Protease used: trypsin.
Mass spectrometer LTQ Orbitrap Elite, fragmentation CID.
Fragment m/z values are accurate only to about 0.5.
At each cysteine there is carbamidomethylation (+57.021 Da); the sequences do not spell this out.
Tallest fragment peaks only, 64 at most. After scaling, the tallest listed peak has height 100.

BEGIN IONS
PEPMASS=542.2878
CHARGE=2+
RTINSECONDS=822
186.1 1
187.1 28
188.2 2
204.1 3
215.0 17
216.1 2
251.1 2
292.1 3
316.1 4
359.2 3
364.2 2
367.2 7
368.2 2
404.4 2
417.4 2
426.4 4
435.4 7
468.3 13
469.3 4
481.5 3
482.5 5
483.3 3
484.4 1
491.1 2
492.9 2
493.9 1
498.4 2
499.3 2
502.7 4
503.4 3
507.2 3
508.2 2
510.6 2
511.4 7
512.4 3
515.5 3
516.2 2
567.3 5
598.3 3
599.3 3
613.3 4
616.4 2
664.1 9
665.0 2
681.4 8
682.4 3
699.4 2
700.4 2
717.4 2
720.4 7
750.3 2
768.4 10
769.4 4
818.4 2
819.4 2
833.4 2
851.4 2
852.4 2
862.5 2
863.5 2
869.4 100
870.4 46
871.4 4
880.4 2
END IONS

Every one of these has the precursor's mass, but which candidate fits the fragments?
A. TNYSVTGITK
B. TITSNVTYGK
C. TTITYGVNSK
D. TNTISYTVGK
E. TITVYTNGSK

Option B.

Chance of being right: 99%
Peak assignments:
187.1 a2+ or y2-NH3+
204.1 y2+
215.0 b2+
316.1 b3+
367.2 y3+
368.2 y3+ iso1
468.3 y4+
469.3 y4+ iso1
567.3 y5+
598.3 b6-H2O+
599.3 b6-NH3+
681.4 y6+
682.4 y6+ iso1
699.4 b7-H2O+
750.3 y7-H2O+
768.4 y7+
769.4 y7+ iso1
851.4 y8-H2O+
869.4 y8+
870.4 y8+ iso1
880.4 b8+